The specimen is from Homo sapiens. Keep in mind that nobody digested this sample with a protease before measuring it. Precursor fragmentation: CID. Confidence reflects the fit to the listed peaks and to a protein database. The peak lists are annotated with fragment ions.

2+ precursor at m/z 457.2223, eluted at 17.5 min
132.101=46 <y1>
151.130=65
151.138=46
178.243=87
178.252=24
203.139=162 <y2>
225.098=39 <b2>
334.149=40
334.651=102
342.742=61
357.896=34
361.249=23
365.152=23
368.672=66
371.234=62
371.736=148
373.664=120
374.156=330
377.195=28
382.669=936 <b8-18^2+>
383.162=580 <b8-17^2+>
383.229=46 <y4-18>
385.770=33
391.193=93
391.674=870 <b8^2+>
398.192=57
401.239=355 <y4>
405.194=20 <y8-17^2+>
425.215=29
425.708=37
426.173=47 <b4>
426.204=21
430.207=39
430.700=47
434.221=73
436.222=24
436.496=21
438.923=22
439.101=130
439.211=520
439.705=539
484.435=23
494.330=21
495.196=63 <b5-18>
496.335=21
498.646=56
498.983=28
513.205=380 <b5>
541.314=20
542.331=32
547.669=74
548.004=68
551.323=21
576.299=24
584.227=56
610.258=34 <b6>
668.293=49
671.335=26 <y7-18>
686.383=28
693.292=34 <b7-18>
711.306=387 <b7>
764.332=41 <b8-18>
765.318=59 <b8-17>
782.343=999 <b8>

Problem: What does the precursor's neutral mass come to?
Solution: It is 912.430 Da, since (m/z − 1.00728) × 2 gives that value.

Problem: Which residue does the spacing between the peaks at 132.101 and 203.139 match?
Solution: The gap comes to 71.038. The residue that fits is alanine (A), residue mass 71.037.

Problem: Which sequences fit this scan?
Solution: SHSNSPTAL, 0.99

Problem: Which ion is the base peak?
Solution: The signal at m/z 782.343 is annotated b8: the first 8 residues (SHSNSPTA), charge 1+.

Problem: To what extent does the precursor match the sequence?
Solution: Computed m/z 457.2223, giving -0.1 ppm error.